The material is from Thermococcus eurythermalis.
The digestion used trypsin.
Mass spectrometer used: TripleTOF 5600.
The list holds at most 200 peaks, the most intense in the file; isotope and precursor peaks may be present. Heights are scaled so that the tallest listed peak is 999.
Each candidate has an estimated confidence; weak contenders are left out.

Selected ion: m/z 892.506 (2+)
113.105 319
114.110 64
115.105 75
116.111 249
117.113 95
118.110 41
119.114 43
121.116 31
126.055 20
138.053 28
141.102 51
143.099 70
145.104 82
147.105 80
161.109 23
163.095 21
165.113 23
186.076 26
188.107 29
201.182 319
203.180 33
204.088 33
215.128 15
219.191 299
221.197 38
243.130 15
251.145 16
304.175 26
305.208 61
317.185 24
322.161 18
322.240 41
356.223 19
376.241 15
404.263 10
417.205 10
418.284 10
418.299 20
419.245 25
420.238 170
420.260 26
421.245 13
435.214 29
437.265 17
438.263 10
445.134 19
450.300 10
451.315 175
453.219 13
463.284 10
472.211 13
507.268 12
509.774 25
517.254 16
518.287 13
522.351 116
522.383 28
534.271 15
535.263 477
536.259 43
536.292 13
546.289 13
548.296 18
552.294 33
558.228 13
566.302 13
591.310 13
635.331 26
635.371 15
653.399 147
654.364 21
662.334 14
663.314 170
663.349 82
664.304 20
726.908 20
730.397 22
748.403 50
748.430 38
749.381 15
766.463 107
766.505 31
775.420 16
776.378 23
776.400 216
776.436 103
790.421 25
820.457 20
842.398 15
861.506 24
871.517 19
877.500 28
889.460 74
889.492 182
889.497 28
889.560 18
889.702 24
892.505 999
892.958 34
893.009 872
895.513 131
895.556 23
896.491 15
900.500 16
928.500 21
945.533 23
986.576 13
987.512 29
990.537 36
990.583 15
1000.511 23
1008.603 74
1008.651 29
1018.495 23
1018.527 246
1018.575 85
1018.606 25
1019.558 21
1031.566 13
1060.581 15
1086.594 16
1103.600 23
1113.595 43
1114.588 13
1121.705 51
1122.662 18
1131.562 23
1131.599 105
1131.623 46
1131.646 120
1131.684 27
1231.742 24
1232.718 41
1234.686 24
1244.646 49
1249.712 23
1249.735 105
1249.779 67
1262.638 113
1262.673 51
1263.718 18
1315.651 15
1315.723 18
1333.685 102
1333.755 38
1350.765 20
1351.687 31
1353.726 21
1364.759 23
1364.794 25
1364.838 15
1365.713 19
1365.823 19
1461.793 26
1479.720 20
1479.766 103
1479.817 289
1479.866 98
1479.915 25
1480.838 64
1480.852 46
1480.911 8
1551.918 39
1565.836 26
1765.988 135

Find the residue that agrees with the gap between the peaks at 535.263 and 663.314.
Spacing 128.051 -> glutamine (Q), residue mass 128.059.

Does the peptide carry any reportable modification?
Yes, this peptide has an iTRAQ 8-plex tag on the N-terminus and an iTRAQ 8-plex tag on K10.

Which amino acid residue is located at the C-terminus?
Lysine, i.e. K.

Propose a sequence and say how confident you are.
{"[+304.2054]-DDQLIEIMAK[+304.2054]": 0.99}

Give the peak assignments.
reporter ion at 113.105; reporter ion at 114.110; reporter ion at 115.105; reporter ion at 116.111; reporter ion at 117.113; reporter ion at 118.110; reporter ion at 119.114; reporter ion at 121.116; int(IE) at 243.130; cleaved tag at 305.208; b1 at 420.238; b1 M+1 at 421.245; y1 at 451.315; a2 at 507.268; b2-H2O at 517.254; y2 at 522.351; b2 at 535.263; a3 at 635.331; y3 at 653.399; b3 at 663.314; y4 at 766.463; b4 at 776.400; y5-H2O at 877.500; b5 at 889.492; p²⁺ at 892.505; p²⁺ M+1 at 893.009; y5 at 895.513; a6 at 990.537; y6-H2O at 990.583; b6-H2O at 1000.511; y6 at 1008.603; b6 at 1018.527; b7-H2O at 1113.595; b7-H2O M+1 at 1114.588; y7 at 1121.705; b7 at 1131.623; y8-H2O at 1231.742; y8-NH3 at 1232.718; b8-H2O at 1244.646; y8 at 1249.735; b8 at 1262.673; b9-H2O at 1315.651; b9 at 1333.685; y9 at 1364.759

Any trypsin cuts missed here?
Zero.